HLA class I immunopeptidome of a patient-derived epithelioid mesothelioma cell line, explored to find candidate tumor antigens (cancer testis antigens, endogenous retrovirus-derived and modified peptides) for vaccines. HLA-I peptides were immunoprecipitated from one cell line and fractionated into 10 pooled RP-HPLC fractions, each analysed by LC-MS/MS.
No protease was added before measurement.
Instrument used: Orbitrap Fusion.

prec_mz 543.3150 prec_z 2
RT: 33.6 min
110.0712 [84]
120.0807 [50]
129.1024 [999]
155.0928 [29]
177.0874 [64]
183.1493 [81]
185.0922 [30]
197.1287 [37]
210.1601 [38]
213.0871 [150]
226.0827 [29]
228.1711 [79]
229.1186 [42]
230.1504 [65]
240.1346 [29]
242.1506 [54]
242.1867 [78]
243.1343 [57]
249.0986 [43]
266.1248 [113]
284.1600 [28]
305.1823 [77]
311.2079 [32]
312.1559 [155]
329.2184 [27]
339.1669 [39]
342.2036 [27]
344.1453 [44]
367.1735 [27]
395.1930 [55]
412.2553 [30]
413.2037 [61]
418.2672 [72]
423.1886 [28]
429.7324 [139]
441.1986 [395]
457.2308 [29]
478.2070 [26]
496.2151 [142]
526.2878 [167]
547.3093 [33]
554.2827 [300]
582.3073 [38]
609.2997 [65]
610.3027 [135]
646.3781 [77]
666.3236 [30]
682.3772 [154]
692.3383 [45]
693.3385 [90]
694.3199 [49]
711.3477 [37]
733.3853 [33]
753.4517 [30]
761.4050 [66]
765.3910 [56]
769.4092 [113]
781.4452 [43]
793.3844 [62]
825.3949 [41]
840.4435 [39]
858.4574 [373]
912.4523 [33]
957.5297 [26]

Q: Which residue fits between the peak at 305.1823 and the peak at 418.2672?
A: Between the peaks lies a gap of 113.0849, matching leucine or isoleucine (L/I), for which the residue mass is 113.0841.

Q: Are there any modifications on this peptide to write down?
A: No, none to report.

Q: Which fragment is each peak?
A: {"y2+": 177.0874, "y3+": 305.1823, "y4+": 418.2672, "y5+": 547.3093, "y6+": 646.3781, "y7+": 761.4050, "y8+": 858.4574, "y8++": 429.7324, "y9+": 957.5297, "b2+": 228.1711, "b7+": 781.4452, "y8-H2O+": 840.4435, "b2-H2O+": 210.1601, "a7+": 753.4517}

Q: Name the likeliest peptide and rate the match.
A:
1) KVPDVELKSA [0.99]

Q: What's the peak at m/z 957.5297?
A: mz=957.5297; ion=y9+; description=the last 9 residues (VPDVELKSA), charge 1+